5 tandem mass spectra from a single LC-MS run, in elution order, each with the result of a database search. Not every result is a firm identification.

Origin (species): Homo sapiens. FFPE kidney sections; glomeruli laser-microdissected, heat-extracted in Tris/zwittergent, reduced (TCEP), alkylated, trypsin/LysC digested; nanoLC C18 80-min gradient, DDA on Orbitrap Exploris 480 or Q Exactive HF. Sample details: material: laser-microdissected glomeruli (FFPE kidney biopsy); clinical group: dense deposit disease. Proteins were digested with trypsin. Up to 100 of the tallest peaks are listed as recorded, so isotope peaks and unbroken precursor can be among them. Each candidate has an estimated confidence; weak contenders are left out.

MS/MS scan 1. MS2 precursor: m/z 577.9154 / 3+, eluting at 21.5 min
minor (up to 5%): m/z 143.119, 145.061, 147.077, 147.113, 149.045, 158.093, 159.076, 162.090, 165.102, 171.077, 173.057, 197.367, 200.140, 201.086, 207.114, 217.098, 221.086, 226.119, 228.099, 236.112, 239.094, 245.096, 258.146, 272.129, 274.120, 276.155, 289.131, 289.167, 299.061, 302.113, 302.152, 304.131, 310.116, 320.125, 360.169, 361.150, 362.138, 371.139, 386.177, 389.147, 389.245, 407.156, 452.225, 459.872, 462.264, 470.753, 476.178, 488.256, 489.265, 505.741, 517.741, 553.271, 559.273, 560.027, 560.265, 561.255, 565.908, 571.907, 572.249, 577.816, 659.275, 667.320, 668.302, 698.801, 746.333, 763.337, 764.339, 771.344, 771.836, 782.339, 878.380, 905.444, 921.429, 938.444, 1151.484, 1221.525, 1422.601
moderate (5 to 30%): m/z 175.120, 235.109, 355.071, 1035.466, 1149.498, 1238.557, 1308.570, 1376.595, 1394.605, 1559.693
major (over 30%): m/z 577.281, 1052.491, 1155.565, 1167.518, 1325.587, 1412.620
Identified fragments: y1 +R 175.120; y2 +N 289.167; y3 +Y 452.225; y4 +T 553.271; y5 +N 667.320; y6 +D 782.339; y7 +R 938.444; y8 +N 1052.491; y9 +N(+0.98) 1167.518; y10 +A 1238.557; y11 +S 1325.587; y12 +S 1412.620; y13 +F 1559.693; b2 +GD 173.057; b3 +F 320.125; b4 +S 407.156; y1-NH3 158.093; y6-H2O 764.339; y7-NH3 921.429; y8-NH3 1035.466; y8-H2O^2 517.741; y9-H2O 1149.498; y10-NH3 1221.525; y11-NH3 1308.570; y12-H2O 1394.605; y13-H2O^2 771.344; b3-H2O 302.113; b4-H2O 389.147; b5-H2O 476.178; a2 145.061; precursor-H2O^3 571.907; precursor-NH3^3 572.249; int SA 159.076; int FS-CO 207.114; int FS-H2O 217.098; int FS 235.109; int N(+0.98)NR 386.177; int FS M+1 236.112
Peptide: GDFSSAN(+0.98)NRDNTYNR [95%]
PTMs: deamidation on N7 | Molecular formula: C69H102N24O29 | Share of listed intensity explained: 64% | Backbone bonds with an ion: 13 of 14 | From protein: Fibrinogen alpha chain (FGA, P02671) | Position in protein: 115-129

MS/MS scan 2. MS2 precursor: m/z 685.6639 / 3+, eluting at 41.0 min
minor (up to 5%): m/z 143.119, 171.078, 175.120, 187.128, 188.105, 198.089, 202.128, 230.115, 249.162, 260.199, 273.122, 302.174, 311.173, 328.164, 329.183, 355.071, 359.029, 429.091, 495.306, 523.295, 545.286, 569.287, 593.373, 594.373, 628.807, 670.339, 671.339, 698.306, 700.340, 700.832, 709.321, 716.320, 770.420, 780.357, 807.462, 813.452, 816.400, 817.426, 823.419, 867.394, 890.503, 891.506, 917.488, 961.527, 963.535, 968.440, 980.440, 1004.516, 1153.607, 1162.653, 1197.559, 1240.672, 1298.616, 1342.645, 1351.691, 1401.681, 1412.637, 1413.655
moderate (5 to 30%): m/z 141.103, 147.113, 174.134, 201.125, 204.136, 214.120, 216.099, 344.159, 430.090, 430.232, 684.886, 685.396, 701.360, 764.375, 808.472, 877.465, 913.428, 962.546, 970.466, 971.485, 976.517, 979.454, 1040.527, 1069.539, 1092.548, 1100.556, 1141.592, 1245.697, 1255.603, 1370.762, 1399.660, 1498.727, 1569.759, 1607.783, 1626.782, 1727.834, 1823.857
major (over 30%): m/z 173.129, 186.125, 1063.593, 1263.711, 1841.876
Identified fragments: y1 +K 147.113; y2 +G 204.136; y4 +PE 430.232; y6 +RD 701.360; y8 +YD 979.454; y9 +I 1092.548; y10 +Y 1255.603; y11 +S 1342.645; y12 +G 1399.660; y12^2 700.340; y13 +V 1498.727; y14 +A 1569.759; y15 +G 1626.782; y16 +T 1727.834; y17 +N 1841.876; b2 +(+57.02)-GV 214.120; b3 +N 328.164; y17-H2O 1823.857; a2 186.125; int TGA 230.115; int NTG 273.122; int TGAV 329.183; int NTGA 344.159; a2 M+1 187.128
Peptide: (+57.02)-GVNTGAVGSYIYDRDPEGK [70%]

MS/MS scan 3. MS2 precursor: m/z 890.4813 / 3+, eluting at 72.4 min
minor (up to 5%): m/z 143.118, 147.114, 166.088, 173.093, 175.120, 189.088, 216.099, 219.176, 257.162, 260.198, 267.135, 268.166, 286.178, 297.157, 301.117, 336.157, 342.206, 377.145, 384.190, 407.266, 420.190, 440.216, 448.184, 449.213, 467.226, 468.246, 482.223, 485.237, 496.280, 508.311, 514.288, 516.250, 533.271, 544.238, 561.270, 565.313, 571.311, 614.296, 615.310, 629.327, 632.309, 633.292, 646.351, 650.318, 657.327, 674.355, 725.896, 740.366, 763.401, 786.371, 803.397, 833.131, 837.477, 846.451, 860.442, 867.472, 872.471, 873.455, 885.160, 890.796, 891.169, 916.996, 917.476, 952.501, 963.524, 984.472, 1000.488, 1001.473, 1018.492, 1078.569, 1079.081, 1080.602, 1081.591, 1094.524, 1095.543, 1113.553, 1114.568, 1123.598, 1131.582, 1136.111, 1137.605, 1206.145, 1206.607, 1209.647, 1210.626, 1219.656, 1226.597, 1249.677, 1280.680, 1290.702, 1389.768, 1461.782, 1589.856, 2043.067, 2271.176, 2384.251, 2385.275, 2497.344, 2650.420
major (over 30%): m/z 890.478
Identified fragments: y1 +K 147.114; y2 +I 260.198; y3 +F 407.266; y4 +T 508.311; y7 +SEI 837.477; y8 +D 952.501; y9 +K 1080.602; y10 +E 1209.647; y11 +A 1280.680; y13^2 +AV 725.896; y18 2043.067; y19^2 +I 1078.569; y20 +D 2271.176; y20^2 1136.111; y21 +L 2384.251; y22 +L 2497.344; b2 +AT 173.093; b3 +L 286.178; b5 +LD 514.288; b11 1219.656; b12 +A 1290.702; b13 +V 1389.768; b15 +AE 1589.856; b17^2 +KD 916.996; b20^2 +SEI 1081.591; y8-NH3^2 468.246; y16-H2O^2 860.442; b3-H2O 268.166; b5-H2O 496.280; b21-NH3^2 1123.598; int LLD 342.206; y21 M+1 2385.275
Peptide: ATLLDIYK(+14.02)TGEAVAEKDSEITFIK [70%]; ATLLDIYKTGE(+14.02)AVAEKDSEITFIK [15%]
Positional isomers that this scan does not fully resolve.
From protein: Complement C5 (C5, P01031) | Position in protein: 1579-1602

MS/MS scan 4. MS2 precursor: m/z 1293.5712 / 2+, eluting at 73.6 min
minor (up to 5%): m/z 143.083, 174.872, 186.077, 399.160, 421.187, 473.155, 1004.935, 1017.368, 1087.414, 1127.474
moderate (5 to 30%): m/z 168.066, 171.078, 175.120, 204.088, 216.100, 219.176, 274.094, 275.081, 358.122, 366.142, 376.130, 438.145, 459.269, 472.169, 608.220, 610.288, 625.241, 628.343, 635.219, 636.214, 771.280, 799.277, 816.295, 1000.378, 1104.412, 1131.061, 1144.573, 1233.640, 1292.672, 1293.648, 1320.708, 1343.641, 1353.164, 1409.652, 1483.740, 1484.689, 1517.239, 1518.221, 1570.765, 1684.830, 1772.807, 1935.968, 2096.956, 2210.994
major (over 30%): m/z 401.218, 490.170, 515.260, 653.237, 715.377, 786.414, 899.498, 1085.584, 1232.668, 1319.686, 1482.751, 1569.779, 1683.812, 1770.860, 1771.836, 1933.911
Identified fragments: y1 +R 175.120; y3 +PE 401.218; y4 +N 515.260; y5 +L 628.343; y6 +S 715.377; y7 +A 786.414; y8 +L 899.498; y9 +W 1085.584; y10 +F 1232.668; y11 +S 1319.686; y12 +Y 1482.751; y13 +S 1569.779; y14 +N 1683.812; y15 +S 1770.860; y16 +Y 1933.911; y17 +Y 2096.956; y18 +N 2210.994; b2 +(+57.02)-GT 216.100; b3 +C(+57.02) 376.130; b4 +N 490.170; b5 +Y 653.237; b6 +Y 816.295; b8 +SN 1017.368; b9 +S 1104.412; b3-H2O 358.122; b4-H2O 472.169; b4-NH3 473.155; b5-H2O 635.219; b5-NH3 636.214; b6-NH3 799.277; a5 625.241; int C(+57.02)N 275.081; int SFW 421.187; int C(+57.02)NY 438.145
Peptide: (+57.02)-GTC(+57.02)NYYSNSYSFWLASLNPER [50%]

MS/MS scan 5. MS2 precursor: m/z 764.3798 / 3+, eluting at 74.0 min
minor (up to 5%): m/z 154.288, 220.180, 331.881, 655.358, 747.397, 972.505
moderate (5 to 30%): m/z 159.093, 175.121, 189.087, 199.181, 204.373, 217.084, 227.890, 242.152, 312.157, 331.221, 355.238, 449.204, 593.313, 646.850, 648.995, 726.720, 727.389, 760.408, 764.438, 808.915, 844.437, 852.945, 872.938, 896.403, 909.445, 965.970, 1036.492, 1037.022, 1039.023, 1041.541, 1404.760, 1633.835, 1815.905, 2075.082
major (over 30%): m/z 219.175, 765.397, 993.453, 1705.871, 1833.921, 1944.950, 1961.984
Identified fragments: y1 +R 175.121; y2 +R 331.221; y4 +FD 593.313; y11 1404.760; y12^2 +D 760.408; y13 +N 1633.835; y14^2 +A 852.945; y15 +E 1833.921; y16 +Q 1961.984; y17 +L 2075.082; b2 +DT 217.084; y13-NH3^2 808.915; y14-NH3^2 844.437; y15-H2O 1815.905; y16-NH3 1944.950; y16-H2O^2 972.505; b3-H2O 312.157; a2 189.087; int LQ 242.152
Peptide: DTLQEANDILNN(+0.98)LKDFDRR [50%]; DTLQEANDILN(+0.98)NLKDFDRR [45%]
Positional isomers that this scan does not fully resolve.
From protein: Laminin subunit gamma-1 (LAMC1, P11047) | Position in protein: 1358-1376